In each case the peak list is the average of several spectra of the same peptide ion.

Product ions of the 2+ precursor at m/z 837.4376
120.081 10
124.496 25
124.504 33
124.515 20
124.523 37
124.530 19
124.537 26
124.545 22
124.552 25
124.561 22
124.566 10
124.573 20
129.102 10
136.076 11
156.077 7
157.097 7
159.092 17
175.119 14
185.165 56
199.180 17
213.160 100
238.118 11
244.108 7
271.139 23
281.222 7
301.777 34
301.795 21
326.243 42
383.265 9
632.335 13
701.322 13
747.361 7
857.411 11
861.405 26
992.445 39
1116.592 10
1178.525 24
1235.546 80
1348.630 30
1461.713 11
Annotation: 175.119 is y1 +R; 632.335 is y5; 747.361 is y6 +D; 861.405 is y7 +N; 992.445 is y8 +M; 1178.525 is y9 +W; 1235.546 is y10 +G; 1348.630 is y11 +L; 1461.713 is y12 +I; 213.160 is b2 +VI; 326.243 is b3 +I; 185.165 is a2; 244.108 is int GW; 159.092 is Imm-W
Call: VIILGWMNDENTLR
Confidence in the match: 99%
Lower-ranked matches: nothing close
Intensity explained: 50%
From protein: Ribonuclease toxin YhaV (yhaV, P64594)
Protein's organism: Escherichia coli
Order not fixed by the main ion series: V1-I2, E10-L13

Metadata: Sample origin: Escherichia coli. The experiment used HCD for fragmentation.